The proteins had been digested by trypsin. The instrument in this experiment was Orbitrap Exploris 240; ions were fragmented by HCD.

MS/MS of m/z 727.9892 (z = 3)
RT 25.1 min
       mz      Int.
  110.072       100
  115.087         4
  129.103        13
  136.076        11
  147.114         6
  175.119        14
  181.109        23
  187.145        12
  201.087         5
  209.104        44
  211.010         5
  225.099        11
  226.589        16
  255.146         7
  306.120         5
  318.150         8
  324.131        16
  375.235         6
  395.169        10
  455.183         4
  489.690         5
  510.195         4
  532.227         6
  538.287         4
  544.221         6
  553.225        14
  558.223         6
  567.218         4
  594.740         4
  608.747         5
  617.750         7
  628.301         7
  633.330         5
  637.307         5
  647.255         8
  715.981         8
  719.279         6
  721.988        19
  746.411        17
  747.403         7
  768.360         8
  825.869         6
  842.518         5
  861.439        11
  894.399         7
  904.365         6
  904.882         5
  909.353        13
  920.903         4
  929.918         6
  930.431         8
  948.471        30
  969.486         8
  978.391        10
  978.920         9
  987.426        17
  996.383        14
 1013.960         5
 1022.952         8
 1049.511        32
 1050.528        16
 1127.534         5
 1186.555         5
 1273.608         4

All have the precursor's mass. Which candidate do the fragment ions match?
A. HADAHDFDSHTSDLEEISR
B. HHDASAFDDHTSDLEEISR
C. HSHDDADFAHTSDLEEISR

HADAHDFDSHTSDLEEISR, choice A. Count of matched b and y ions: 26 for A, 13 for B and 14 for C.

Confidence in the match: 0.99
Annotation: 110.072 = imm. H | 175.119 = y1 | 181.109 = a2 | 209.104 = b2 | 225.099 = int. SH | 306.120 = b3-H2O | 324.131 = b3 | 375.235 = y3 | 395.169 = b4 | 455.183 = b8^2 | 489.690 = b9-H2O^2 | 532.227 = b5 | 558.223 = b10-H2O^2 | 567.218 = b10^2 | 608.747 = b11-H2O^2 | 617.750 = b11^2 | 628.301 = y11-H2O^2 | 633.330 = y5 | 637.307 = y11^2 | 647.255 = b6 | 721.988 = parent-H2O^3 | 746.411 = y6 | 768.360 = y13^2 | 825.869 = y14^2 | 861.439 = y7 | 894.399 = y15^2 | 904.365 = b16^2 | 909.353 = b8 | 920.903 = y16-H2O^2 | 929.918 = y16^2 | 948.471 = y8 | 978.920 = y17-NH3^2 | 987.426 = y17^2 | 996.383 = b9 | 1013.960 = y18-H2O^2 | 1022.952 = y18^2 | 1049.511 = y9 | 1273.608 = y11